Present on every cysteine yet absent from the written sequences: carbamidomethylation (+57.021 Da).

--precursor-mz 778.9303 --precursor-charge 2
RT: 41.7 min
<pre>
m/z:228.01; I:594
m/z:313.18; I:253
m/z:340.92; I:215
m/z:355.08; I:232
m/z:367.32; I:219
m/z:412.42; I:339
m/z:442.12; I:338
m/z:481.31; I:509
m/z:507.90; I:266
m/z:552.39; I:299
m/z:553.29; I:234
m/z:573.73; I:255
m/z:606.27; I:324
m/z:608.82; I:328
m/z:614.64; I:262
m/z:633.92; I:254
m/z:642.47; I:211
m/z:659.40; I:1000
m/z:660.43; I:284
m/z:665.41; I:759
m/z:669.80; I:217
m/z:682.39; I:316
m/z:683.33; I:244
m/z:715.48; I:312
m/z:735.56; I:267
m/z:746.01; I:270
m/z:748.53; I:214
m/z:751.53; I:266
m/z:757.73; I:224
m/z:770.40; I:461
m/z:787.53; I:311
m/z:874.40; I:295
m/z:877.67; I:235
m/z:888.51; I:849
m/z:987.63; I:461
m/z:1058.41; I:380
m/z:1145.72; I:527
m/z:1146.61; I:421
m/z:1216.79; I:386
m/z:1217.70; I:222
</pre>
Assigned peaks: {"b(3)": 228.01, "a(4)": 313.18, "b(5)": 412.42, "b(6)-H2O": 481.31, "b(7)-H2O": 552.39, "y(10) 2+": 573.73, "y(11) 2+": 608.82, "y(5)-NH3": 642.47, "y(5)": 659.40, "y(5) isotope": 660.43, "y(12) 2+": 665.41, "y(6)": 787.53, "y(7)": 888.51, "y(8)": 987.63, "y(9)": 1058.41, "y(10)": 1145.72, "y(10) isotope": 1146.61, "y(11)": 1216.79, "y(11) isotope": 1217.70}
Peptide call: GAVIASAVTKPSNWR (0.99)
Mods: none; Species: Methylorubrum extorquens

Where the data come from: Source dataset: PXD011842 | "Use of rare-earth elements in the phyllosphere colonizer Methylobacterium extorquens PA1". The biological material was derived from Methylorubrum extorquens PA1. Experimental condition: strain: PA1; material: bacterial cells; setting: in planta (Arabidopsis thaliana phyllosphere). The proteins underwent trypsin digestion. Instrument and fragmentation method: Orbitrap Fusion, HCD. Fragments were measured at unit resolution, so match them within 0.5 m/z.